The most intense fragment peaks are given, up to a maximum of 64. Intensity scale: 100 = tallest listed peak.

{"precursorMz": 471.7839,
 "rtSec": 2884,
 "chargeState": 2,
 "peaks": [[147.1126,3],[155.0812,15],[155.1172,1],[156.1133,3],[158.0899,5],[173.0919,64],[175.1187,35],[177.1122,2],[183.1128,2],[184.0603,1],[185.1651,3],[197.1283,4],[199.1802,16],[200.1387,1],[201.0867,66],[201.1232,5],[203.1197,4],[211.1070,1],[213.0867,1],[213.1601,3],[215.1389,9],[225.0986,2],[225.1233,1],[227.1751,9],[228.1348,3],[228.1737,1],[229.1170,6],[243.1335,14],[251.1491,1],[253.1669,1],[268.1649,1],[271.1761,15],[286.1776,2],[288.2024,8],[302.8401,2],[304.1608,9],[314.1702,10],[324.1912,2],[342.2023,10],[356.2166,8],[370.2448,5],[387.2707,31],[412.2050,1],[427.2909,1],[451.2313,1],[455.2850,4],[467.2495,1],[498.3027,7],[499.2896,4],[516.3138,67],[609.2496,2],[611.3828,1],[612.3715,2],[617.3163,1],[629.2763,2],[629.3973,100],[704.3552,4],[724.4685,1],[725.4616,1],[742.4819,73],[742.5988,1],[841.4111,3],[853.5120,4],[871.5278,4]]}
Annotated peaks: 175.1187 = y1+, 288.2024 = y2+, 387.2707 = y3+, 516.3138 = y4+, 629.3973 = y5+, 742.4819 = y6+, 871.5278 = y7+, 201.0867 = b2+, 314.1702 = b3+, 158.0899 = y1-NH3+, 271.1761 = y2-NH3+, 370.2448 = y3-NH3+, 498.3027 = y4-H2O+, 499.2896 = y4-NH3+, 611.3828 = y5-H2O+, 612.3715 = y5-NH3+, 724.4685 = y6-H2O+, 725.4616 = y6-NH3+, 853.5120 = y7-H2O+, 173.0919 = a2+, 286.1776 = a3+, 185.1651 = internal VL-CO, 199.1802 = internal LL-CO, 201.1232 = internal EV-CO, 211.1070 = internal EV-H2O, 213.1601 = internal VL, 215.1389 = internal EL-CO, 225.1233 = internal EL-H2O, 227.1751 = internal LL, 229.1170 = internal EV, 243.1335 = internal EL, 324.1912 = internal LEV-H2O, 342.2023 = internal LEV, 356.2166 = internal ELL, 455.2850 = internal LLEV
Candidates, best first:
- AELLEVLR | tentative
- AELELVLR | speculative
Neutral mass: 941.553 Da

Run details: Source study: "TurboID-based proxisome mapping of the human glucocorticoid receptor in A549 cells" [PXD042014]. The sample comes from Homo sapiens. Conditions of this sample: strain: A549; material: cells; extract: streptavidin pull-down of biotinylated proteins. Proteins were subjected to digestion with trypsin. Note that the data were acquired on Q Exactive HF with HCD fragmentation.